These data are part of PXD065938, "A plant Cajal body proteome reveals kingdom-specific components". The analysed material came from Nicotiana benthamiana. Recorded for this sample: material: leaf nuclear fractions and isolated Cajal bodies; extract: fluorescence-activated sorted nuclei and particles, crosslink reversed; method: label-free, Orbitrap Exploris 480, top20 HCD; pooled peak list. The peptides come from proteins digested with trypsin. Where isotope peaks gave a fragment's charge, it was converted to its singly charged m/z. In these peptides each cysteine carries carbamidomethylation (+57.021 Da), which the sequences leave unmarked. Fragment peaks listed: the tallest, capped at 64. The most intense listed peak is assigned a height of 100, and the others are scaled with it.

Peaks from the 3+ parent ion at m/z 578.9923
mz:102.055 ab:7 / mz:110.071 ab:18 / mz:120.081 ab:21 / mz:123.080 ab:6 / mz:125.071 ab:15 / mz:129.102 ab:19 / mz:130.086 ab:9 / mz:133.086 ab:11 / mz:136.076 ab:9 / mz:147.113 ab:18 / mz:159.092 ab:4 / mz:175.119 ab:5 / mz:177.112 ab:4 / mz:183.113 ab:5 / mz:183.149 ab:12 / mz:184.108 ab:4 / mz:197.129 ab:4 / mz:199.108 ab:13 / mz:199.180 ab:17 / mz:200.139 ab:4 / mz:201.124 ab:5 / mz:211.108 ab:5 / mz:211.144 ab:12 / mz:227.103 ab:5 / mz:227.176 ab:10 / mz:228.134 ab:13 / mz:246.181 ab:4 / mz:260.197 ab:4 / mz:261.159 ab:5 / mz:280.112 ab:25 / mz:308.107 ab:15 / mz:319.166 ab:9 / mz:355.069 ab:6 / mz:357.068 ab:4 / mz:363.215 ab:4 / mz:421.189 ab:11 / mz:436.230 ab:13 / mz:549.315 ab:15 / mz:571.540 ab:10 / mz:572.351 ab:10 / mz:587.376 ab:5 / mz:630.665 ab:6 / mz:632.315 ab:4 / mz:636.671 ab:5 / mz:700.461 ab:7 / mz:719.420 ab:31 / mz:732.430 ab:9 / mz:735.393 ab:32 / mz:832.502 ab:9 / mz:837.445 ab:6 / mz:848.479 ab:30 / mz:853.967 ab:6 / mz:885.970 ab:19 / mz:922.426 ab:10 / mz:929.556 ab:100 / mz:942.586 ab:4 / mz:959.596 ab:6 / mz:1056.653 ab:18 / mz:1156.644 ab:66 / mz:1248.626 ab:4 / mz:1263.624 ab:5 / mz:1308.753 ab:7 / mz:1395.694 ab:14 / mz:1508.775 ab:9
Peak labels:
147.11: y1
246.18: y2
587.38: y5
700.46: y6
942.59: y8
1308.75: y11
227.10: b2
922.43: b8
1263.62: b11
632.32: b11(2+)
129.10: y1-H2O
130.09: y1-NH3
199.11: a2
102.06: Imm-E
110.07: Imm-H
Top hit: [Delta:H(2)C(2)]-EATVHTQELLDLLVK
Posterior probability: 40%
Competing matches: none in contention
Measured neutral mass: 1733.955 Da